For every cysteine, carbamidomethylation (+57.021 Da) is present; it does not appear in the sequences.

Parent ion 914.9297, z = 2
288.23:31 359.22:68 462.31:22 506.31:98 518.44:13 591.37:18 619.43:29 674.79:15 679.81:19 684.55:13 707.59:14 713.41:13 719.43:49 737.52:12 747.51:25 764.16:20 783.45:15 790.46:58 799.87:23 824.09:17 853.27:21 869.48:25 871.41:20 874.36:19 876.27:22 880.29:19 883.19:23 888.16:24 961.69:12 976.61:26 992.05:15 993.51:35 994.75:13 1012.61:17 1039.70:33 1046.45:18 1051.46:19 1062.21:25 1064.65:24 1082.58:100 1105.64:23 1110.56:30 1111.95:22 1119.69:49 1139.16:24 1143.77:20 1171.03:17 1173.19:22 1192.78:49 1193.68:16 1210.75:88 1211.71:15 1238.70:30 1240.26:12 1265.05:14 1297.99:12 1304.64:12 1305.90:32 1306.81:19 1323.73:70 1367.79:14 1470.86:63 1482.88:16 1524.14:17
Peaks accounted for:
* 462.31 = y4
* 591.37 = y5 +E
* 719.43 = y6 +Q
* 790.46 = y7 +A
* 1082.58 = y9 +YE
* 1210.75 = y10 +Q
* 1323.73 = y11 +I
* 1470.86 = y12 +F
* 288.23 = b2 +[Delta:H(2)C(2)]-NF
* 359.22 = b3 +A
* 506.31 = b4 +F
* 619.43 = b5 +I
* 747.51 = b6 +Q
* 1039.70 = b8 +YE
* 1110.56 = b9 +A
* 1238.70 = b10 +Q
* 1367.79 = b11 +E
* 1482.88 = b12 +D
* 1211.71 = y10 isotope
Best match: [Delta:H(2)C(2)]-NFAFIQYEAQEDATR (fairly confident, 90%)
Mods: an acetaldehyde adduct on the N-terminus | Precursor error: +1.1 ppm | Explained intensity: 48% | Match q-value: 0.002

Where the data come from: In terms of species, the sample is from Arabidopsis thaliana. The enzyme used for digestion was trypsin. Instrument for these spectra: LTQ Orbitrap Velos. Expect fragment mass errors of up to 0.5 m/z.